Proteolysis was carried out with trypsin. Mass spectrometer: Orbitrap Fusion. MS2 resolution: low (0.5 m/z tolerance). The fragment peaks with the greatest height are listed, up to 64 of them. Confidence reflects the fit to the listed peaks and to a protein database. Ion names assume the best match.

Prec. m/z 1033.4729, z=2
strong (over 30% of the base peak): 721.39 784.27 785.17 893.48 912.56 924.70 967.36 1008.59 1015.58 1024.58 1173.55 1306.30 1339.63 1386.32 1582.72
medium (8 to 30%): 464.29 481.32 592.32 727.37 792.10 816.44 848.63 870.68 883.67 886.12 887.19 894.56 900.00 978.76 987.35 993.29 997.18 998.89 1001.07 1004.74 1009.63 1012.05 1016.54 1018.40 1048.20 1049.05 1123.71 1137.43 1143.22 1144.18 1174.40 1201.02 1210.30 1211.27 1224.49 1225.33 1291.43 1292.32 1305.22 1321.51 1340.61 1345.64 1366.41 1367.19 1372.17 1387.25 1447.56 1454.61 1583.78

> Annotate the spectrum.
464.29 [y4], 592.32 [y5 +K], 721.39 [y6 +E], 893.48 [y8 +GD], 1008.59 [y9 +D], 1137.43 [y10 +E], 1339.63 [y12 +TT], 1454.61 [y13 +D], 1582.72 [y15 +GA], 792.10 [y15^2], 848.63 [y16^2 +L], 912.56 [y18^2 +GA], 727.37 [b8], 1173.55 [b12], 1345.64 [b14 +GD], 1024.58 [parent-H2O^2], 894.56 [y8 13C], 1009.63 [y9 13C], 1174.40 [b12 13C], 1340.61 [y12 13C], 1583.78 [y15 13C]

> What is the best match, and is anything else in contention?
LEGALGADTTEDGDEKSTEK - 99%